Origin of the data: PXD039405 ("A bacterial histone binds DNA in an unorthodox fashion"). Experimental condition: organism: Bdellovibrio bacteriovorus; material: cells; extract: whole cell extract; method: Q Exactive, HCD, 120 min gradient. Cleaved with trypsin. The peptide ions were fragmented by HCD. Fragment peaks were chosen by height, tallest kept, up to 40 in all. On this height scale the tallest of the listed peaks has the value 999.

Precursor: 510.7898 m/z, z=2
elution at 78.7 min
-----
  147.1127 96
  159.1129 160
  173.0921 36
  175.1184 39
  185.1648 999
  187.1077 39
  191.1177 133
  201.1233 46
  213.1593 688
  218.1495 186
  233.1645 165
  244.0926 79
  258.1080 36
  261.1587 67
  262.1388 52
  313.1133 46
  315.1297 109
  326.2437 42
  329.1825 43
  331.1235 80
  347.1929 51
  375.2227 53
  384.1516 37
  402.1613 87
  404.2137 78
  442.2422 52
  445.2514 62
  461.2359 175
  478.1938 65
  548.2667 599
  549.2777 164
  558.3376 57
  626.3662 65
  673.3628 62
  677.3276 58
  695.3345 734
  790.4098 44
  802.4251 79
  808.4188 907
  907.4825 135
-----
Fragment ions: 147.1127: y1+; 218.1495: y2+; 347.1929: y3+; 404.2137: y4+; 461.2359: y5+; 548.2667: y6+; 695.3345: y7+; 808.4188: y8+; 907.4825: y9+; 213.1593: b2+; 326.2437: b3+; 201.1233: y2-NH3+; 329.1825: y3-H2O+; 677.3276: y7-H2O+; 790.4098: y8-H2O+; 185.1648: a2+; 233.1645: int IF-CO; 244.0926: int GGE; 258.1080: int GEA; 261.1587: int IF; 315.1297: int GGEA; 331.1235: int SGGE
Call: IVIFSGGEAK (confident, 99%)
Modified residues: none; Molecular formula: C47H77N11O14; Monoisotopic mass: 1019.5651 Da; Mass error: -0.1 ppm; Matched intensity: 81%; Bonds covered: 9 of 9; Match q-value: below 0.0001; Observed mass: 1019.565 Da; Order not fixed by the main ion series: none